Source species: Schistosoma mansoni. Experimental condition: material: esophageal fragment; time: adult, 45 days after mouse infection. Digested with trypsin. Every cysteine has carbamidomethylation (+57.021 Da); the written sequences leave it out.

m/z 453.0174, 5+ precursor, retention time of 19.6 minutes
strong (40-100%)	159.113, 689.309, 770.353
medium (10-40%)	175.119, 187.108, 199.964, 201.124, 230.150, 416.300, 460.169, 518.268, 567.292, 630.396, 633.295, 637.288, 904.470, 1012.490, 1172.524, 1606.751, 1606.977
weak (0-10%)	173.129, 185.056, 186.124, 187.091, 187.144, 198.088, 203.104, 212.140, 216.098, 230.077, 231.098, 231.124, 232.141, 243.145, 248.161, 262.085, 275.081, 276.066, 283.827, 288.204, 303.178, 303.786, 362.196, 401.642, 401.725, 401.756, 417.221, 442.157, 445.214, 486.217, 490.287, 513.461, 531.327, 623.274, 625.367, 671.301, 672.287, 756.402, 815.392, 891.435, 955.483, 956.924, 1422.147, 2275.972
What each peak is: 175.119 y1 +R, 232.141 y2 +G, 303.178 y3 +A, 417.221 y4 +N, 518.268 y5 +T, 633.295 y6 +D, 770.353 y7 +H, 1012.490 y10 +GGK, 1172.524 y11 +C, 637.288 y12^2 +T, 230.150 b2 +TK, 689.309 b6, 445.214 b8^2 +IS, 956.924 y18-H2O^2, 212.140 b2-H2O, 671.301 b6-H2O, 672.287 b6-NH3, 159.113 int(SV-CO), 173.129 int(IS-CO), 186.124 int(GK), 187.108 int(SV), 198.088 int(TN-H2O), 201.124 int(IS), 203.104 int(TE-CO), 216.098 int(TN), 230.077 int(ND), 231.098 int(TE), 243.145 int(GGK), 262.085 int(TC), 275.081 int(CGG), 460.169 int(TEND)
Likeliest peptide: TKTENDISVTCGGKHDTNAGR, probability 99%
Modifications: only the fixed ones | Formula: C89H149N31O36S | Calculated monoisotopic mass: 2260.0502 Da | Precursor mass error: +0.2 ppm | Bonds covered: 13 of 20 | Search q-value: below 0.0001